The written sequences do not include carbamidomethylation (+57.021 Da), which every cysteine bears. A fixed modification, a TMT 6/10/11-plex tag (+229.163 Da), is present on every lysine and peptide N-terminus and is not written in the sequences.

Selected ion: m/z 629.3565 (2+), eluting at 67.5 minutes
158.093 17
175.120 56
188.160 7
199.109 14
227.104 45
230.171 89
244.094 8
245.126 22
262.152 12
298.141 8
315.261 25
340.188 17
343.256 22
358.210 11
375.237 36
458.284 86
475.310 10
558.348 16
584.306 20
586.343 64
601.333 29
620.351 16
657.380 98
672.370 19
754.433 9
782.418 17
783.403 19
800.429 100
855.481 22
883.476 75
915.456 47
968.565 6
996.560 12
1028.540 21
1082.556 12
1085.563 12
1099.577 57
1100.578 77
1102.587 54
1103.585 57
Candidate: IDQAPEISR
Estimated confidence: 99%
Monoisotopic mass: 1256.6928 Da
Precursor mass error: +4.5 ppm
Explained intensity: 77%
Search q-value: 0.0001
Protein: UPF0182 protein Dhaf_2777 (Dhaf_2777, B8FX82)
Taxon: Desulfitobacterium hafniense
Precursor neutral mass: 1256.698 Da
Matched peaks:
- y1, 175.120
- y2, 262.152
- y3, 375.237
- y5, 601.333
- y6, 672.370
- y7, 800.429
- y8, 915.456
- b1, 343.256
- b2, 458.284
- b3, 586.343
- b4, 657.380
- b5, 754.433
- b6, 883.476
- b7, 996.560
- y1-NH3, 158.093
- y2-NH3, 245.126
- y3-NH3, 358.210
- y5-NH3, 584.306
- y7-H2O, 782.418
- y7-NH3, 783.403
- a1, 315.261
- a3, 558.348
- a6, 855.481
- a7, 968.565
- precursor-H2O++, 620.351
- int(PE-CO), 199.109
- int(PE), 227.104
- int(DQ), 244.094
- int(APE), 298.141
- int(PEI), 340.188
- intact tag, 230.171

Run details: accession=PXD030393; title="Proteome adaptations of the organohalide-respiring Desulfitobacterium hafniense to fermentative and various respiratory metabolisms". The material is from Desulfitobacterium hafniense DCB-2. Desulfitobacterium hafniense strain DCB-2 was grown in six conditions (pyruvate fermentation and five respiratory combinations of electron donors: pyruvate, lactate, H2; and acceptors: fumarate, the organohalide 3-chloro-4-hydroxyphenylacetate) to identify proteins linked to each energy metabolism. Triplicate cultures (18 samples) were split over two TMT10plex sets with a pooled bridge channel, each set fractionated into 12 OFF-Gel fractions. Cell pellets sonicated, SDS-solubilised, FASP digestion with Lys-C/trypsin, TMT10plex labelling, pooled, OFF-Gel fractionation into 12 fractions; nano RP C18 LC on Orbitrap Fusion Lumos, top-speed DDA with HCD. Experimental condition: strain: DCB-2; material: cells; extract: OFF-Gel peptide fraction; fraction: 01. Proteolysis: trypsin. Mass spectrometer: Orbitrap Fusion Lumos. Fragmentation method: HCD.